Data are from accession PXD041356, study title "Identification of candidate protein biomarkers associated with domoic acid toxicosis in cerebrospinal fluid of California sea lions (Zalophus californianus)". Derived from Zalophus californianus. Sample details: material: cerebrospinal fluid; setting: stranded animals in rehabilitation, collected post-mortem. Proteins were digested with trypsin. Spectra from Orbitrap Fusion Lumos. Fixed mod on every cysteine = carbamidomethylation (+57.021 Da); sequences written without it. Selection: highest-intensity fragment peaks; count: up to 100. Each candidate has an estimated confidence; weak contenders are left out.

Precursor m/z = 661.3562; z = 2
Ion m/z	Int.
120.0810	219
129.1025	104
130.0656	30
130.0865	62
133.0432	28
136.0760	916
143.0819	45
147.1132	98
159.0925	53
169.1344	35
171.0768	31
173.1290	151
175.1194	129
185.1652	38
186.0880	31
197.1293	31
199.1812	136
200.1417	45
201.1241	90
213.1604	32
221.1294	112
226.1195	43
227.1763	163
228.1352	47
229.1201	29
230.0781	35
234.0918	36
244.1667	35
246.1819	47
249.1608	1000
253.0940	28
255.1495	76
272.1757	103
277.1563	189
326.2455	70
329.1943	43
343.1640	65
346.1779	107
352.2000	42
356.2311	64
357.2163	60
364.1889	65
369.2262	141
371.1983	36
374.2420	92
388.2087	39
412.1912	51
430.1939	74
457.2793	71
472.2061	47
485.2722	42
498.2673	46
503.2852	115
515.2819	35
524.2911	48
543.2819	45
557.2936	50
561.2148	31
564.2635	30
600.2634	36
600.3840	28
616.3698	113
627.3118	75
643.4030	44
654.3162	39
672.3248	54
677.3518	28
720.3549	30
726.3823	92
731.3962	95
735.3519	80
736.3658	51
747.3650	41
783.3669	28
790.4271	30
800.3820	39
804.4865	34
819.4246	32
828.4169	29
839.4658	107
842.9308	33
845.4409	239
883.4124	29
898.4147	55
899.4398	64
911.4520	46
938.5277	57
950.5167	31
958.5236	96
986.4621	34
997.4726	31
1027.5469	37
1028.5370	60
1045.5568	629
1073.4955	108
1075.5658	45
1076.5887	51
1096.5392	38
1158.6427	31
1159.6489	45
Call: YISLNDLEQVK (very high)
Monoisotopic mass: 1320.6925 Da; Error: +4.0 ppm; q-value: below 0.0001; Protein's organism: Zalophus californianus; Precursor neutral mass: 1320.698 Da; Residues whose order the peaks leave open: none
Annotation: 147.1132 (y1), 246.1819 (y2), 374.2420 (y3), 503.2852 (y4), 616.3698 (y5), 731.3962 (y6), 845.4409 (y7), 958.5236 (y8), 1045.5568 (y9), 1158.6427 (y10), 277.1563 (b2), 364.1889 (b3), 819.4246 (b7), 129.1025 (y1-H2O), 130.0865 (y1-NH3), 356.2311 (y3-H2O), 357.2163 (y3-NH3), 485.2722 (y4-H2O), 828.4169 (y7-NH3), 1027.5469 (y9-H2O), 1028.5370 (y9-NH3), 346.1779 (b3-H2O), 249.1608 (a2), 173.1290 (internal IS-CO), 200.1417 (internal LN-CO), 201.1241 (internal IS), 228.1352 (internal LN), 229.1201 (internal DL), 230.0781 (internal ND), 343.1640 (internal LND), 430.1939 (internal SLND), 472.2061 (internal NDLE), 136.0760 (imm. Y)
Looks chimeric with: CTANNFLGSTTHDFHVIVEEPPR (4+), giving 175.1194 (y1), 272.1757 (y2), 369.2262 (y3), 498.2673 (y4), 561.2148 (b5), 627.3118 (y5), 726.3823 (y6), 839.4658 (y7)